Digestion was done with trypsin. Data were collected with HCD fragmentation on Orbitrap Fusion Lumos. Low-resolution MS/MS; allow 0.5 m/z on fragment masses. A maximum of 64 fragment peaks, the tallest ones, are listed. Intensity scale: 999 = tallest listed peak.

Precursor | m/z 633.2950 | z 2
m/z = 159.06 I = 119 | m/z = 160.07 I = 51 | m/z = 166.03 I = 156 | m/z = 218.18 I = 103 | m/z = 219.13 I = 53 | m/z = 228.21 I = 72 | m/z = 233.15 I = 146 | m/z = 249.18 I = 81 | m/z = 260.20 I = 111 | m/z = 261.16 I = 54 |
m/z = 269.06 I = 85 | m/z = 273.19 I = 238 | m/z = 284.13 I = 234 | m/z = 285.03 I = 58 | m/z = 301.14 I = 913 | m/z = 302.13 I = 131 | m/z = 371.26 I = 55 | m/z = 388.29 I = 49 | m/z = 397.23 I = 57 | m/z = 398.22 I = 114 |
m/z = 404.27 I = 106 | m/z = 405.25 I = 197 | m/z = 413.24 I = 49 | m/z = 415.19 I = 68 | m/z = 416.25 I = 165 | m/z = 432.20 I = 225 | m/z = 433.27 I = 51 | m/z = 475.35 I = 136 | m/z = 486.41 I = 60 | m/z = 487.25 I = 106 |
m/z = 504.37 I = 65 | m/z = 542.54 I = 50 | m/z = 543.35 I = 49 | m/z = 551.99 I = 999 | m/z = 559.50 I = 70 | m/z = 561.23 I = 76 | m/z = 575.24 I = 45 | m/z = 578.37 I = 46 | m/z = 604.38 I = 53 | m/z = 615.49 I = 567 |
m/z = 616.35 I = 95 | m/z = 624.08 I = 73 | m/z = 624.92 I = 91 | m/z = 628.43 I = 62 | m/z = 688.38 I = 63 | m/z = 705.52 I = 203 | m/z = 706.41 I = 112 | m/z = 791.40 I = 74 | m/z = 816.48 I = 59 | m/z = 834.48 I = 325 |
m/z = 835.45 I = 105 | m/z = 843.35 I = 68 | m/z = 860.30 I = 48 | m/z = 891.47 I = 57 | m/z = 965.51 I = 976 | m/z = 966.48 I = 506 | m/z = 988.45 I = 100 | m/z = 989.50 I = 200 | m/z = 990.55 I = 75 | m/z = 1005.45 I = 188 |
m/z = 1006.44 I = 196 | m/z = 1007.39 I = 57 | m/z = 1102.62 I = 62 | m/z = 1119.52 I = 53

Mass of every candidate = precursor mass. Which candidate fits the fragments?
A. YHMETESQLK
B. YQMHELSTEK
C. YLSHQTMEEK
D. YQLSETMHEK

A, which is YHMETESQLK.

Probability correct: 0.99
Peak labels:
260.20	y(2)
273.19	a(2)
284.13	b(2)-NH3
301.14	b(2)
371.26	y(3)-NH3
388.29	y(3)
404.27	a(3)
415.19	b(3)-NH3
432.20	b(3)
433.27	b(3) isotope
475.35	y(4)
551.99	y(9)++
561.23	b(4)
604.38	y(5)
688.38	y(6)-NH3
705.52	y(6)
706.41	y(6) isotope
791.40	b(6)
816.48	y(7)-H2O
834.48	y(7)
835.45	y(7) isotope
860.30	b(7)-H2O
965.51	y(8)
966.48	y(8) isotope
988.45	b(8)-H2O
989.50	b(8)-NH3
990.55	b(8)-NH3 isotope
1006.44	b(8)
1007.39	b(8) isotope
1119.52	b(9)